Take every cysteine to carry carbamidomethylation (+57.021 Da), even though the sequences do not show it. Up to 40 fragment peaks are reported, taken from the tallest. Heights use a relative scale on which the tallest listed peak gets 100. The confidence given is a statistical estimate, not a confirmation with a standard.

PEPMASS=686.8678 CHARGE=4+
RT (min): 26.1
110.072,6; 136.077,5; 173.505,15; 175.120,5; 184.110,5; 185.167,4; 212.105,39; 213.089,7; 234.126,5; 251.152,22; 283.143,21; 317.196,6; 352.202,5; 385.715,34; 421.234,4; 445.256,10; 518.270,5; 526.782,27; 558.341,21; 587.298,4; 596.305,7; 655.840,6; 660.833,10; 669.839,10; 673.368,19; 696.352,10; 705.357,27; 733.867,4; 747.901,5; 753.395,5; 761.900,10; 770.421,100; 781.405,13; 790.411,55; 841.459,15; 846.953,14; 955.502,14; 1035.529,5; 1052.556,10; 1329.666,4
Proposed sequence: LHTAGWTSLHSFAIGLPNAPDLQAAR
Conf.: confident
Chemical formula: C124H190N36O35
Precursor mass error: +8.2 ppm
Explained intensity: 92%
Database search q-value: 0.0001
Measured neutral mass: 2743.442 Da
Order not shown by the fragments: L1-H2, A4-S11
Peaks accounted for: 110.072 is immonium H, 175.120 is y1, 184.110 is int PN-CO, 212.105 is int PN, 213.089 is int PD, 251.152 is b2, 283.143 is int PNA, 317.196 is y3, 352.202 is b3, 385.715 is y7 2+, 421.234 is y8 2+, 445.256 is y4, 518.270 is y10-NH3 2+, 526.782 is y10 2+, 558.341 is y5, 587.298 is b11-H2O 2+, 596.305 is b11 2+, 660.833 is b12-H2O 2+, 669.839 is b12 2+, 673.368 is y6, 696.352 is b13-H2O 2+, 705.357 is b13 2+, 753.395 is y7-NH3, 761.900 is b14 2+, 770.421 is y7, 781.405 is b15-H2O 2+, 790.411 is b15 2+, 841.459 is y8, 846.953 is b16 2+, 955.502 is y9, 1035.529 is y10-NH3, 1052.556 is y10

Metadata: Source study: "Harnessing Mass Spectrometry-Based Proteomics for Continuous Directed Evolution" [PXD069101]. The specimen is from Saccharomyces cerevisiae. Recorded for this sample: method: nano C18 LC, Orbitrap Fusion DDA, label-free. Proteolysis: trypsin. Fragmentation by HCD.